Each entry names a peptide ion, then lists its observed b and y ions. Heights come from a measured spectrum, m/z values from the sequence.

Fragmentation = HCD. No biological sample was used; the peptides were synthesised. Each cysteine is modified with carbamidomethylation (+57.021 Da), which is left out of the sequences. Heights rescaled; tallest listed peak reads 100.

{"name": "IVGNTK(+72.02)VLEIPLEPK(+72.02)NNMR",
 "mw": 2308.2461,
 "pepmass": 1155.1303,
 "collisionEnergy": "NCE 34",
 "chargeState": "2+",
 "msms": [[175.119, 12, "y1"], [420.202, 3, "y3"], [685.388, 6, "b6"], [831.414, 29, "y6"], [960.457, 7, "y7"], [1170.594, 100, "y9"], [1283.678, 23, "y10"], [1412.720, 14, "y11"], [1525.804, 30, "y12"], [1624.873, 10, "y13"]]}

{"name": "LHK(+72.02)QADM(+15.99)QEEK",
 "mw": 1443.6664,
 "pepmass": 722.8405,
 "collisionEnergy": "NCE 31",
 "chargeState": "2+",
 "msms": [[147.113, 9, "y1"], [251.150, 100, "b2"], [276.155, 31, "y2"], [405.198, 1, "y3"], [451.266, 38, "b3"], [533.257, 2, "y4"], [579.325, 3, "b4"], [597.769, 1, "y9²⁺"], [650.362, 2, "b5"], [666.298, 17, "y10²⁺"], [765.389, 13, "b6"], [795.319, 10, "y6"], [866.356, 6, "y7"], [912.424, 6, "b7"], [994.415, 9, "y8"], [1040.483, 5, "b8"], [1194.531, 33, "y9"], [1331.590, 2, "y10"]]}

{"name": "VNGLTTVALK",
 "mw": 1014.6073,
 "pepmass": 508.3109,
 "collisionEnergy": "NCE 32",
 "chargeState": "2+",
 "msms": [[147.113, 26, "y1"], [214.119, 43, "b2"], [260.197, 15, "y2"], [271.140, 28, "b3"], [316.703, 1, "y6²⁺"], [331.234, 24, "y3"], [384.224, 2, "b4"], [430.302, 11, "y4"], [458.777, 1, "y9²⁺"], [485.272, 2, "b5"], [531.350, 20, "y5"], [586.320, 2, "b6"], [632.398, 100, "y6"], [685.388, 1, "b7"], [745.482, 16, "y7"], [802.503, 68, "y8"], [916.546, 38, "y9"]]}

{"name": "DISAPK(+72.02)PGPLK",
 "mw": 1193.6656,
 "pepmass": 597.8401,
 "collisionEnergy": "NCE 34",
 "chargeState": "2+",
 "msms": [[147.113, 27, "y1"], [229.118, 28, "b2"], [256.166, 6, "y5²⁺"], [316.150, 12, "b3"], [357.250, 6, "y3"], [404.750, 47, "y7²⁺"], [414.271, 5, "y4"], [440.269, 4, "y8²⁺"], [468.245, 9, "b9²⁺"], [511.324, 100, "y5"], [711.440, 6, "y6"], [808.493, 62, "y7"], [879.530, 14, "y8"], [966.562, 40, "y9"]]}

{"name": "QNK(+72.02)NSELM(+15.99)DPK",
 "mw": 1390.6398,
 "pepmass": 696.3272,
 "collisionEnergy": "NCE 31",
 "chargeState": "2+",
 "msms": [[147.113, 22, "y1"], [243.109, 5, "b2"], [244.166, 58, "y2"], [359.193, 11, "y3"], [443.225, 4, "b3"], [506.228, 3, "y4"], [557.268, 1, "b4"], [619.312, 11, "y5"], [632.298, 100, "y10²⁺"], [748.355, 9, "y6"], [773.342, 1, "b6"], [835.387, 12, "y7"], [886.427, 1, "b7"], [949.430, 13, "y8"], [1033.462, 3, "b8"], [1148.489, 1, "b9"], [1149.546, 1, "y9"], [1263.589, 1, "y10"]]}

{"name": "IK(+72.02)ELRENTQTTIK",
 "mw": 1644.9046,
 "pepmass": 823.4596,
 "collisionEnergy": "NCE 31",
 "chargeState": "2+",
 "msms": [[147.113, 100, "y1"], [260.197, 44, "y2"], [314.207, 44, "b2"], [361.245, 26, "y3"], [443.250, 22, "b3"], [462.292, 26, "y4"], [478.264, 4, "b7²⁺"], [528.788, 3, "b8²⁺"], [590.351, 8, "y5"], [592.817, 45, "b9²⁺"], [602.338, 30, "y10²⁺"], [643.341, 14, "b10²⁺"], [666.859, 14, "y11²⁺"], [691.398, 4, "y6"], [693.865, 4, "b11²⁺"], [712.435, 4, "b5"], [750.407, 3, "b12²⁺"], [766.918, 14, "y12²⁺"], [805.441, 12, "y7"], [841.478, 2, "b6"], [934.484, 5, "y8"], [955.521, 8, "b7"], [1056.568, 19, "b8"], [1184.627, 20, "b9"], [1203.669, 4, "y10"], [1285.675, 6, "b10"], [1332.712, 1, "y11"], [1386.722, 24, "b11"], [1499.806, 30, "b12"]]}

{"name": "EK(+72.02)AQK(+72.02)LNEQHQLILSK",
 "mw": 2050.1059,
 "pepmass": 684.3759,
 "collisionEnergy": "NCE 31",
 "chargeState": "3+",
 "msms": [[147.113, 86, "y1"], [234.145, 100, "y2"], [330.166, 61, "b2"], [347.229, 91, "y3"], [351.231, 1, "y6²⁺"], [401.203, 53, "b3"], [419.761, 4, "y7²⁺"], [421.735, 3, "b6²⁺"], [460.313, 20, "y4"], [478.756, 2, "b7²⁺"], [483.790, 10, "y8²⁺"], [529.262, 22, "b4"], [548.311, 9, "y9²⁺"], [573.397, 24, "y5"], [605.333, 44, "y10²⁺"], [607.307, 1, "b9²⁺"], [661.875, 64, "y11²⁺"], [675.836, 62, "b10²⁺"], [701.456, 17, "y6"], [739.865, 7, "b11²⁺"], [761.933, 57, "y12²⁺"], [796.407, 14, "b12²⁺"], [825.962, 12, "y13²⁺"], [838.515, 38, "y7"], [852.949, 4, "b13²⁺"], [861.481, 37, "y14²⁺"], [909.491, 7, "b14²⁺"], [956.505, 2, "b7"], [966.573, 12, "y8"], [1095.616, 6, "y9"], [1209.659, 30, "y10"], [1322.743, 12, "y11"], [1522.859, 6, "y12"]]}

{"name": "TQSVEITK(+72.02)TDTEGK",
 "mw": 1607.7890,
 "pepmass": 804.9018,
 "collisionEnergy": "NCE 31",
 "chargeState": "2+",
 "msms": [[147.113, 16, "y1"], [204.134, 12, "y2"], [230.114, 100, "b2"], [317.146, 27, "b3"], [333.177, 9, "y3"], [416.214, 16, "b4"], [434.225, 50, "y4"], [476.235, 3, "y8²⁺"], [532.777, 2, "y9²⁺"], [545.257, 20, "b5"], [549.251, 11, "y5"], [597.298, 2, "y10²⁺"], [650.299, 34, "y6"], [658.341, 10, "b6"], [731.849, 1, "b13²⁺"], [754.378, 3, "y13²⁺"], [850.415, 28, "y7"], [951.463, 43, "y8"], [1064.547, 26, "y9"], [1175.579, 10, "b10"], [1193.590, 54, "y10"], [1292.658, 16, "y11"], [1379.690, 34, "y12"]]}